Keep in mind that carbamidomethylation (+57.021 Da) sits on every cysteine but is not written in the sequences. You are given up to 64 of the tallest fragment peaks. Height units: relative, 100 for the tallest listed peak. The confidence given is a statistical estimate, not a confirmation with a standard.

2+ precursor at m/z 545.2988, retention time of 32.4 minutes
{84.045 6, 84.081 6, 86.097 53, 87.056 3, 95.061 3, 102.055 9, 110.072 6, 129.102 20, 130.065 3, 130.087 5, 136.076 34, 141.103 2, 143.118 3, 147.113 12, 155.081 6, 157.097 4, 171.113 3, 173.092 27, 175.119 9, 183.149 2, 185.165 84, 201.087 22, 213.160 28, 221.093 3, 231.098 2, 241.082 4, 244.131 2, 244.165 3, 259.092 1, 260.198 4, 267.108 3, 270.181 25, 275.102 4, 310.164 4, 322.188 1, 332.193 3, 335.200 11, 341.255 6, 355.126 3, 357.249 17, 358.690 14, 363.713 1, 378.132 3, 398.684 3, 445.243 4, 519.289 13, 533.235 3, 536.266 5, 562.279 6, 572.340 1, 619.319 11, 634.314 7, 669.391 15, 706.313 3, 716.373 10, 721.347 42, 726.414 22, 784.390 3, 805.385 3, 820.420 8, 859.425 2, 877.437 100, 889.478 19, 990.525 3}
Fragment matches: y1 (175.119) | y5 (519.289) | y6 (634.314) | y7 (721.347) | y8 (820.420) | y9 (877.437) | y10 (990.525) | b2 (213.160) | b3 (270.181) | y9-H2O (859.425) | a2 (185.165) | internal GV-CO (129.102) | internal IG-CO (143.118) | internal TA-H2O (155.081) | internal GV (157.097) | internal IG (171.113) | internal TA (173.092) | internal GVS (244.131) | imm L/I (86.097)
Putative IDs:
1. VIGVSDTAATR - 0.99
Modifications: none | Molecular formula: C45H80N14O17 | Intensity explained: 59% | Protein: FHA domain-containing protein (EHO51_14955, A0A3G8M7Q0)
Probable co-eluting peptide: AEYGPSQPLK/2 at m/z 545.28, with y1 (147.113) | b2 (201.087) | y2 (260.198) | y3 (357.249) | y5 (572.340) | y6 (669.391) | y7 (726.414) | y8 (889.478)

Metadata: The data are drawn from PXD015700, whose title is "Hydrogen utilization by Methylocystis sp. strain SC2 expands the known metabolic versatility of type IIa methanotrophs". The sample material stems from Methylocystis hydrogenophila. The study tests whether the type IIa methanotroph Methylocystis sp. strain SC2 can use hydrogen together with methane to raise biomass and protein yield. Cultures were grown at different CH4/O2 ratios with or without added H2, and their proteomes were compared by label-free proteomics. Recorded for this sample: strain: SC2; material: cells. The protein sample was treated with trypsin for digestion. Run on Q Exactive.